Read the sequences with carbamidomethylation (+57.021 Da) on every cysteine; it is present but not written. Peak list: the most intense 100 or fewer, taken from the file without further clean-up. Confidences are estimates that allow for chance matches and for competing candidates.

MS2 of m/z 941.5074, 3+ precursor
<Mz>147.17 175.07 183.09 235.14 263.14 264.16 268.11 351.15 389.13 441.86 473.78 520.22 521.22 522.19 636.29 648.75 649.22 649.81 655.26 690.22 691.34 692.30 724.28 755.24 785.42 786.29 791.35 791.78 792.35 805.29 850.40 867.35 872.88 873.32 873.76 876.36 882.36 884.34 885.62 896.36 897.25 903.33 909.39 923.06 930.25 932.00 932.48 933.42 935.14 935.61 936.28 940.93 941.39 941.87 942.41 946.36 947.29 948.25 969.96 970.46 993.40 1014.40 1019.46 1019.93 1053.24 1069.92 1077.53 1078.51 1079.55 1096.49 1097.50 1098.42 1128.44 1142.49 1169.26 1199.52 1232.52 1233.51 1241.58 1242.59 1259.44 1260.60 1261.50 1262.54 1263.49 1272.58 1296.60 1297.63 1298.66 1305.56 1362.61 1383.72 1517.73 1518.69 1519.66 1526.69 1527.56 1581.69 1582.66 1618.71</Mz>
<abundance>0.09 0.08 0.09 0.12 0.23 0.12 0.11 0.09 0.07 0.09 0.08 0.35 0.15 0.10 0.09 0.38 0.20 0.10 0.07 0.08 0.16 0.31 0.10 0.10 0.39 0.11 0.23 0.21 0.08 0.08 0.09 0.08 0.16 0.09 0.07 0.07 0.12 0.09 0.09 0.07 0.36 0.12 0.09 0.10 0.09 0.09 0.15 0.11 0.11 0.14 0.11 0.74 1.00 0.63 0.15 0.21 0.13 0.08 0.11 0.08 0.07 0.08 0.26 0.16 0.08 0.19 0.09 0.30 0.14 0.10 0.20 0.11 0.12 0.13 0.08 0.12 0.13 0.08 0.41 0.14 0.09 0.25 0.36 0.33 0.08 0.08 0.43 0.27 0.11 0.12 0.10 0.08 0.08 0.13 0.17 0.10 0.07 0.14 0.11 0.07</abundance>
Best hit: VTLKDDIPPVYPTSPGPVPITLAM[+15.9949]ER, 99%
Mods: oxidation on M24; Formula: C128H208N30O39S; Calculated mass: 2821.4936 Da; Precursor mass error: +2.4 ppm; Explained intensity: 36%; Backbone bonds with an ion: 13 of 25; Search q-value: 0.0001; Protein match: MKIAA4127 protein (Bltp3a, Q570Z6); Location: 1396-1421; Taxon: Mus musculus; Measured neutral mass: 2821.500 Da; Order taken from the database: T2-I7, P9-V10, P12-T13, P17-V18, P19-L22, A23-M24
Labelled peaks: y1 +R at 175.07, y4 +AM[+15.9949]E at 522.19, y8 at 946.36, y8(2+) at 473.78, y10 +PV at 1142.49, y11 +G at 1199.52, y12 +P at 1296.60, y12(2+) at 648.75, y13 +S at 1383.72, y13(2+) at 692.30, y15 +PT at 1581.69, y15(2+) at 791.35, y16(2+) +Y at 872.88, y19(2+) +PPV at 1019.46, y25(2+) at 1362.61, b7 at 785.42, b8 +P at 882.36, b8(2+) at 441.86, b10 +PV at 1078.51, b11 +Y at 1241.58, b14 +PTS at 1526.69, b24(2+) at 1260.60, b2-H2O at 183.09, b6-NH3 at 655.26, precursor-H2O(3+) at 935.61, b7+i at 786.29, y8+i at 947.29, b10+i at 1079.55, b11+i at 1242.59, y12+i at 1297.63, b14+i at 1527.56, y15+i at 1582.66

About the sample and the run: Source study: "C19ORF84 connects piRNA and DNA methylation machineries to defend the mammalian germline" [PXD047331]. The sample originates from Mus musculus. The peptides result from digestion with trypsin. Precursors were fragmented using HCD; instrument: Orbitrap Fusion Lumos. Fragment masses are of low resolution, good to about 0.5 m/z.